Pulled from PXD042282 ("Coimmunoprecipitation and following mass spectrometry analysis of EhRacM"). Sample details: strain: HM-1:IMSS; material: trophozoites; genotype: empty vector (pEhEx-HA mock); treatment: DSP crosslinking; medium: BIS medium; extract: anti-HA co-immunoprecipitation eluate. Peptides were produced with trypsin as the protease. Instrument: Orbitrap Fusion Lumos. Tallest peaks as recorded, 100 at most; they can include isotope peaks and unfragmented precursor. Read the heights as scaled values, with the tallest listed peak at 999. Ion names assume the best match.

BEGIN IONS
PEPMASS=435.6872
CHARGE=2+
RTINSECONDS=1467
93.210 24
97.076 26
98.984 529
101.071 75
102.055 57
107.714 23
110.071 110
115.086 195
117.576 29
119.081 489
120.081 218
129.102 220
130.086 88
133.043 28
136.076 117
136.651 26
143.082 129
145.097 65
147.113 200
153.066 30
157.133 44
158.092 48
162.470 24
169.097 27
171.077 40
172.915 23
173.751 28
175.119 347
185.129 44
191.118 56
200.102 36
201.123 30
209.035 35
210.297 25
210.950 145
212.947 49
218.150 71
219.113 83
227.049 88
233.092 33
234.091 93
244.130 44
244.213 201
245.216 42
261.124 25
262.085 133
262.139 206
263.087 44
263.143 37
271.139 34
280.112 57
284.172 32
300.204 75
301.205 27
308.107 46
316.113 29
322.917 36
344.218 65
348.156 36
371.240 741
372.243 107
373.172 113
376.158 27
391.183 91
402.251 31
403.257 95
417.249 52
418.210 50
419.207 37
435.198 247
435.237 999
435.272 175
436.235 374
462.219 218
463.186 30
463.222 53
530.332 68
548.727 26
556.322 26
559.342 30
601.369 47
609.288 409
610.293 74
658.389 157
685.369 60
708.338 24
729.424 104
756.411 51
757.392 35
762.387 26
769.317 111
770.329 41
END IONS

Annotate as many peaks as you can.
y_1 (147.113), y_2 (262.139), y_3 (391.183), y_4 (462.219), y_5 (609.288), y_6 (769.317), b_2 (262.085), y_1-H2O (129.102), y_1-NH3 (130.086), y_2-H2O (244.130), y_3-H2O (373.172), y_6-H2O++ (376.158), a_2 (234.091), int(AED) (316.113), int(FAE) (348.156), imm(E) (102.055), imm(F) (120.081), imm(C(cam)) (133.043), b_2 13C (263.087), y_2 13C (263.143), y_4 13C (463.222), y_5 13C (610.293)

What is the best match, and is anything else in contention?
TC(+57.02)FAEDK (confidence 0.99)

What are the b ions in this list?
b2.